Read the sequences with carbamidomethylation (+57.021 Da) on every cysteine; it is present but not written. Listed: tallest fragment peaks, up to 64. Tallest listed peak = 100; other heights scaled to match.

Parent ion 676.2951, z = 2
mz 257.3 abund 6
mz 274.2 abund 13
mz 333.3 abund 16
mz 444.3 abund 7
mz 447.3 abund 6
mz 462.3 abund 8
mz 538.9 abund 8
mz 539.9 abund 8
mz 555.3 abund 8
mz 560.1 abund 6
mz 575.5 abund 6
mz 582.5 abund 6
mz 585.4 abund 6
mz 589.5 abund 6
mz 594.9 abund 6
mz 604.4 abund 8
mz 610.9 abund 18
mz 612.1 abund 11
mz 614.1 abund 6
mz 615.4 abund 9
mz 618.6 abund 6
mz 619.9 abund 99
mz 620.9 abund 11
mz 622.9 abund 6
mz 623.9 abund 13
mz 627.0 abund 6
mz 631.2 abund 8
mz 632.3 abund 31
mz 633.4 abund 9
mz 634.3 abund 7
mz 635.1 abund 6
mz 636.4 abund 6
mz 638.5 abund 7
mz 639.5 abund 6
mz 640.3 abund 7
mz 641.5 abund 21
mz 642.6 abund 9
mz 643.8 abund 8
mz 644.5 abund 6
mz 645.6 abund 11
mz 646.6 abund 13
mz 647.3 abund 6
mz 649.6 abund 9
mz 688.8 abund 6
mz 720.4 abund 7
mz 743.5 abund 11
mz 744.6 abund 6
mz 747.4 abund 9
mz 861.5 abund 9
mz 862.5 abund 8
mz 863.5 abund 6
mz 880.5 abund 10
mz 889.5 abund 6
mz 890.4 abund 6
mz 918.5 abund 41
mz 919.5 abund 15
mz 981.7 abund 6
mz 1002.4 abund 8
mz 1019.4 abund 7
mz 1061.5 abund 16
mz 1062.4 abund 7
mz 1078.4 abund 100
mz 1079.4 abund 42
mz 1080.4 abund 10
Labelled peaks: {"y2 +WK": 333.3, "y3 +E": 462.3, "y4 +L": 575.5, "y5 +G": 632.3, "y6 +D": 747.4, "y7 +N": 861.5, "y8 +G": 918.5, "y9 +C": 1078.4, "y10²⁺ +C": 619.9, "b2 +IC": 274.2, "b6": 720.4, "b8 +GL": 890.4, "b9 +E": 1019.4, "y3-H2O": 444.3, "y5-NH3": 615.4, "y9-NH3": 1061.5, "y10-H2O²⁺": 610.9, "b9-NH3": 1002.4, "y5 13C": 633.4, "y8 13C": 919.5, "y9-NH3 13C": 1062.4, "y9 13C": 1079.4}
Top hit: ICCGNDGLEWK - very strong, 99%
PTMs: only the fixed ones | Error: +4.4 ppm | Intensity explained: 59% | Bond coverage: 9 of 10 | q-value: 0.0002 | Source protein: GH17661p (Targ2, Q961L8)

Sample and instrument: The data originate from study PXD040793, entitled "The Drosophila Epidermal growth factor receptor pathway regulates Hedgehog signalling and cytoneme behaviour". Sample from Drosophila melanogaster. Protease for the digest: trypsin. The instrument was LTQ Orbitrap Velos, and the fragmentation method was CID. The fragment scans are low resolution (about ±0.5 m/z).